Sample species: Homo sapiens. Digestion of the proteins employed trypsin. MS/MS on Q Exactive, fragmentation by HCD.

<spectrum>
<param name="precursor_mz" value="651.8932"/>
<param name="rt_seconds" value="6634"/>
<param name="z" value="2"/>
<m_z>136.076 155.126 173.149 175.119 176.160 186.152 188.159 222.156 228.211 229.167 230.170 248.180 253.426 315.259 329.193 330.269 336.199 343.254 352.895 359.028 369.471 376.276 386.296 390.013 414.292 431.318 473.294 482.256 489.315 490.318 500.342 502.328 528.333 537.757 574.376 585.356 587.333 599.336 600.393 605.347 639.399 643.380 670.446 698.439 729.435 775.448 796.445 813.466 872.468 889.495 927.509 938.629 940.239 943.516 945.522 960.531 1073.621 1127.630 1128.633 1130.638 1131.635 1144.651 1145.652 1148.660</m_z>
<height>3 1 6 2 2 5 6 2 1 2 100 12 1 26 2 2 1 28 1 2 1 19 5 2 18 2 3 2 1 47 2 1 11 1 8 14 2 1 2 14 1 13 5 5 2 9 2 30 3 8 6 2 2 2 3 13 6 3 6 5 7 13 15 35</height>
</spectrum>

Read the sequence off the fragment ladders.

Precursor: m/z 651.8932; charge: 2+; neutral mass: 1301.772 Da.

The y series goes from the C-terminus, and its starting value is water plus a proton (19.018):
y1 376.276: +357.258 = K(+229.16)
y2 490.318: +114.042 = N
y3 605.347: +115.029 = D
y5 775.448: +170.101 = possibly A + V, or G + L/I
y6 889.495: +114.047 = N
y7 960.531: +71.036 = A
MH+ exceeds the last y ion by 342.25, corresponding to L/I with the terminal +229.16

The b-ion series, read from the N-terminus, with a start of 1.007 (one proton):
b1 343.254: +342.247 = L/I with the terminal +229.16
b2 414.292: +71.038 = A
b3 528.333: +114.041 = N
b4 585.356: +57.023 = G
b5 698.439: +113.083 = L/I
b6 813.466: +115.027 = D
b7 927.509: +114.043 = N
Step from the last b ion to MH+ less water: 357.26 = K(+229.16)

The peptide that matches is [TMT6plex]-LANGLDNK[TMT6plex], with a calculated mass of 1301.771 Da. Caveat: nothing in these steps tells L from I.

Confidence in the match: 0.99
Fragment ions: 376.276 y1; 490.318 y2; 605.347 y3; 775.448 y5; 889.495 y6; 960.531 y7; 343.254 b1; 414.292 b2; 528.333 b3; 585.356 b4; 698.439 b5; 813.466 b6; 927.509 b7; 473.294 y2-17; 587.333 y3-18; 872.468 y6-17; 796.445 b6-17; 315.259 a1; 386.296 a2; 500.342 a3; 670.446 a5; 643.380 prec-17^2+; 230.170 whole tag